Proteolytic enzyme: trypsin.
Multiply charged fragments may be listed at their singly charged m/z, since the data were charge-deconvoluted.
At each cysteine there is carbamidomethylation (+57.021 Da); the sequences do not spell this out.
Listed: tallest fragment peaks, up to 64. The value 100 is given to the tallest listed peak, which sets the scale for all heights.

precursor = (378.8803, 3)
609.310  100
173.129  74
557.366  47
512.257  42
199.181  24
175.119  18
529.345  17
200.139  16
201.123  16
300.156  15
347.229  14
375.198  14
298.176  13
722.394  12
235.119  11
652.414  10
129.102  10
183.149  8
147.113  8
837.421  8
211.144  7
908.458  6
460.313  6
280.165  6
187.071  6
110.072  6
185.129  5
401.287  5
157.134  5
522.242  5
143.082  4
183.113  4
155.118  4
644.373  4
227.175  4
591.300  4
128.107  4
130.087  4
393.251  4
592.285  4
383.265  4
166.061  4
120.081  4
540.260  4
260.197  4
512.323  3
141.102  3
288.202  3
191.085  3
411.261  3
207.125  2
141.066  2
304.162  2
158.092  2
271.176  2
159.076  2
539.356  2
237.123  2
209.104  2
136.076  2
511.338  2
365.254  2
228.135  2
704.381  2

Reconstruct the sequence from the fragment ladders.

The neutral mass is 1133.619 Da for the 3+ precursor at m/z 378.8803.

y series, read from the C-terminus, starting from water plus a proton (19.018):
y1 175.119: +156.101 = R
y2 304.162: +129.043 = E
y3 375.198: +71.036 = A
y4 512.257: +137.059 = H
y5 609.310: +97.053 = P
y6 722.394: +113.084 = L/I
y7 837.421: +115.027 = D
y8 908.458: +71.037 = A
Last y -> MH+ (whole peptide): 226.17 = tentatively L/I + L/I

Result: <226.17>ADLPHAER, incomplete where a mass is shown. Mass does not tell L from I, so L stands for either.

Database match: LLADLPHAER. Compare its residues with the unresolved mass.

Gap 226.17 -> LL (226.168)
Total: 1133.619 Da calculated, 1133.619 Da from the precursor.

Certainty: confident, 99%
Peak assignments:
110.072 → immonium H
158.092 → y1-17
175.119 → y1
199.181 → a2
227.175 → b2
300.156 → LAD internal
304.162 → y2
375.198 → y3
512.257 → y4
591.300 → y5-18
592.285 → y5-17
609.310 → y5
704.381 → y6-18
722.394 → y6
837.421 → y7
908.458 → y8